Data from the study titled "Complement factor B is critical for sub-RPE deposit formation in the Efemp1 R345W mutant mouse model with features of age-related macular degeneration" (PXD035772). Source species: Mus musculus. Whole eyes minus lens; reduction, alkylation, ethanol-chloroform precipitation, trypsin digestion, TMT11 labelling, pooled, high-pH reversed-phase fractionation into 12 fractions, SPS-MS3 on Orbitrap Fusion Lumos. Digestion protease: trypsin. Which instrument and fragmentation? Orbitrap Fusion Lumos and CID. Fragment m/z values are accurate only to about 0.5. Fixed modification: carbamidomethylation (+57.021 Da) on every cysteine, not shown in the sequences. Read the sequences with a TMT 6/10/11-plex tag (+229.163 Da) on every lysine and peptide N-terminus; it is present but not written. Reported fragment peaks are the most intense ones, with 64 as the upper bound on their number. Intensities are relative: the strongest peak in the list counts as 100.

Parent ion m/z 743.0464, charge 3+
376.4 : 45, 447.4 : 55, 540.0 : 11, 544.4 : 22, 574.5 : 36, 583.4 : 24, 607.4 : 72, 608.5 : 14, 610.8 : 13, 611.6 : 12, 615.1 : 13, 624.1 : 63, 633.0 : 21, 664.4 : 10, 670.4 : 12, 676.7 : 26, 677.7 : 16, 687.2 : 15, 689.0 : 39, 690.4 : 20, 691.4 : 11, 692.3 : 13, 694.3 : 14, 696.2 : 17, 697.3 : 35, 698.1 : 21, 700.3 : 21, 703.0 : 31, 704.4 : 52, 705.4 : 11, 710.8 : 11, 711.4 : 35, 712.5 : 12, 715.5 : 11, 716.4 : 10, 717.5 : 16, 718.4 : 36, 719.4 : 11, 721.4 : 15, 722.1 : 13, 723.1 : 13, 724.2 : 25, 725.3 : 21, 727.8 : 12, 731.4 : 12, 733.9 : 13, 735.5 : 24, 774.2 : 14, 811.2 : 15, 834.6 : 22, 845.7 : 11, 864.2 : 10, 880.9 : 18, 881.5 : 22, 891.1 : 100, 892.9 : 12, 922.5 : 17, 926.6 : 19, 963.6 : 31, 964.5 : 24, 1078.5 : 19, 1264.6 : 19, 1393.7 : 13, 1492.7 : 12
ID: SQVCPYNSVEVQCAK - secure, 99%
Modified residues: only the fixed ones; Precursor error: -0.2 ppm; Matched intensity: 47%; From protein: Oxygen-regulated protein 1 (Rp1, P56716); Taxon: Mus musculus; Neutral mass: 2226.117 Da
Peak assignments: 891.1 is b13^2; 607.4 is y3; 447.4 is y2; 704.4 is b4; 376.4 is y1; 574.5 is b8-18^2; 697.3 is b10^2; 963.6 is y6; 583.4 is b8^2; 735.5 is y4; 544.4 is b3; 834.6 is y5; 926.6 is b14^2; 1078.5 is b7; 1264.6 is b9; 717.5 is y4-18; 811.2 is b12^2; 608.5 is y3+i; 1393.7 is b10; 1492.7 is b11; 540.0 is b7^2; 705.4 is b4+i